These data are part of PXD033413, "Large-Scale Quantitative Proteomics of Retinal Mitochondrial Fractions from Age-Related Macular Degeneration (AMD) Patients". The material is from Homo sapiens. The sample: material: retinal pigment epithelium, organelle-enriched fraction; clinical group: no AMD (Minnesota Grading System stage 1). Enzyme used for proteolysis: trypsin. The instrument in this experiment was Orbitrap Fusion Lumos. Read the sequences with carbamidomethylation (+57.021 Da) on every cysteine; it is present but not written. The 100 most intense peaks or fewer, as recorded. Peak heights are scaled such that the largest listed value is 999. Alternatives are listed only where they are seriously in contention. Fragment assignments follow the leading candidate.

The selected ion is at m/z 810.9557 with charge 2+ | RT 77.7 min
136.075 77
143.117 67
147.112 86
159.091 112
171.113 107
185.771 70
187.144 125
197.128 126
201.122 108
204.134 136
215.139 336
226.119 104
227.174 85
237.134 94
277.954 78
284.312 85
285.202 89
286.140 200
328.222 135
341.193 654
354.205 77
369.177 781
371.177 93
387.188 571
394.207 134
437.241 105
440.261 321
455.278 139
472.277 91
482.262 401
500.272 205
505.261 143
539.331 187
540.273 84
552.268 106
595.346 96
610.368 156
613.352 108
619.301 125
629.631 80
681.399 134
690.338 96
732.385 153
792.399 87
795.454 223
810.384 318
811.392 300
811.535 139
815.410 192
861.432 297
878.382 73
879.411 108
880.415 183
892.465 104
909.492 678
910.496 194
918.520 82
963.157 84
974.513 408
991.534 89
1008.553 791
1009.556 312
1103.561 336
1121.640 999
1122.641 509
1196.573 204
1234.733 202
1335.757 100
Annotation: 147.112 y1, 204.134 y2, 341.193 y3, 440.261 y4, 539.331 y5, 610.368 y6, 681.399 y7, 795.454 y8, 909.492 y9, 1008.553 y10, 1121.640 y11, 1234.733 y12, 1335.757 y13, 286.140 b3, 387.188 b4, 500.272 b5, 613.352 b6, 892.465 y9-NH3, 991.534 y10-NH3, 369.177 b4-H2O, 482.262 b5-H2O, 595.346 b6-H2O, 472.277 a5, 143.117 internal AV-CO, 171.113 internal AV, 187.144 internal IT-CO, 197.128 internal IT-H2O, 215.139 internal IT, 227.174 internal IL, 237.134 internal VH, 328.222 internal ITI, 910.496 y9 isotope, 1009.556 y10 isotope, 1122.641 y11 isotope
Call: GDITILVNNAAVVHGK
Confidence: near certain
Theoretical neutral mass: 1619.8995 Da
Error: -1.6 ppm
Share of listed intensity explained: 66%
Bond coverage: 13 of 15
Source protein: Short-chain dehydrogenase/reductase 3 (DHRS3, O75911)
Species: Homo sapiens
Precursor neutral mass: 1619.897 Da
Peptide ends: one end was not made by the enzyme
Order not fixed by the main ion series: G1-I3